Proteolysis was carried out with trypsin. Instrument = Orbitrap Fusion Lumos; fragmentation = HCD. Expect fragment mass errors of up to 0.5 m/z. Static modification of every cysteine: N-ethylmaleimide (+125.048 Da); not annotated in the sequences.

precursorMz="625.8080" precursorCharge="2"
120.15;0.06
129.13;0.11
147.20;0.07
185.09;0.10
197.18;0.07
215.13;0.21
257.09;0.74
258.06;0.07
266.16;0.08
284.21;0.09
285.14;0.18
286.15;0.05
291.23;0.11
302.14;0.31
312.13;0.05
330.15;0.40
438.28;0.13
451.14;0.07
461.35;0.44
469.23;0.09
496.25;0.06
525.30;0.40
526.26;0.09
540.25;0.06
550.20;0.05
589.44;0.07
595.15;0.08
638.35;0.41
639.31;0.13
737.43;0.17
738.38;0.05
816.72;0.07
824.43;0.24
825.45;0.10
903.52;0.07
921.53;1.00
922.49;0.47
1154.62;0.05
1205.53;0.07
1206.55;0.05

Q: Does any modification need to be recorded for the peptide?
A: No reportable modification.

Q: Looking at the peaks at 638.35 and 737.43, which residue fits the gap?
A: The residue mass of valine (V) is 99.07, which matches the gap of 99.08.

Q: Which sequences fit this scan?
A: CTPSVISFGSK (99%)

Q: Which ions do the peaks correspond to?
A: 147.20 [y1], 291.23 [y3], 438.28 [y4], 525.30 [y5], 638.35 [y6], 737.43 [y7], 824.43 [y8], 921.53 [y9], 461.35 [y9 2+], 330.15 [b2], 129.13 [y1-H2O], 903.52 [y9-H2O], 312.13 [b2-H2O], 496.25 [b4-H2O], 595.15 [b5-H2O], 302.14 [a2], 120.15 [F immonium], 526.26 [y5 13C], 639.31 [y6 13C], 738.38 [y7 13C], 825.45 [y8 13C], 922.49 [y9 13C]

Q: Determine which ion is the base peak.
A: The ion observed at m/z 921.53 is y9. It represents the last 9 residues (PSVISFGSK), charge 1+.

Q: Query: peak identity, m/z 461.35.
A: m/z 461.35 corresponds to y9 2+, i.e. the last 9 residues (PSVISFGSK), charge 2+.